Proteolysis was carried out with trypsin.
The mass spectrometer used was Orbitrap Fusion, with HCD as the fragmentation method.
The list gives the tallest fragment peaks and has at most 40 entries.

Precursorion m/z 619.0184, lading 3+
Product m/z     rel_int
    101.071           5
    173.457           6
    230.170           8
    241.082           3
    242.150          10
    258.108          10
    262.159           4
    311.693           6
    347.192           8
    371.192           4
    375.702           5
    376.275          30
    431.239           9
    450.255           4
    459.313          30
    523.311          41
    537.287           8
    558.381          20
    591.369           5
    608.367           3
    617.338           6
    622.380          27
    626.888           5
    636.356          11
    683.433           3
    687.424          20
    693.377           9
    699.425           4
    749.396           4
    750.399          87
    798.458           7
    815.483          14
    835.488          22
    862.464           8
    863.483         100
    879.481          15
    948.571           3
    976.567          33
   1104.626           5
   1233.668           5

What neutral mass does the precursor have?
The expression (m/z − 1.00728) × 3 evaluates to 1854.033 Da.

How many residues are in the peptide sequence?
It contains 13 residues.

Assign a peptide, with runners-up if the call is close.
1. [TMT6plex]-GYSVGGLLQEVM[Oxidation]K[TMT6plex] 99%

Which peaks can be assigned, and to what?
376.275: y1, 523.311: y2, 262.159: y2 2+, 622.380: y3, 311.693: y3 2+, 879.481: y5, 450.255: b2, 537.287: b3, 636.356: b4, 693.377: b5, 750.399: b6, 863.483: b7, 976.567: b8, 1104.626: b9, 1233.668: b10, 459.313: y2-CH4SO, 558.381: y3-CH4SO, 687.424: y4-CH4SO, 815.483: y5-CH4SO, 431.239: y5-H2O 2+, 835.488: a7, 948.571: a8, 242.150: internal LQ, 258.108: internal QE, 371.192: internal LQE, 101.071: imm(Q), 230.170: intact tag

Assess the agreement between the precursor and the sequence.
By calculation the m/z is 619.0182, which means an error of +0.4 ppm.

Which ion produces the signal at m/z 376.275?
Peak at m/z 376.275, assigned y1: the last residue (K), charge 1+.

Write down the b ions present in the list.
b2, b3, b4, b5, b6, b7, b8, b9 and b10.

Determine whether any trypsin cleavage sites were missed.
Count: 0.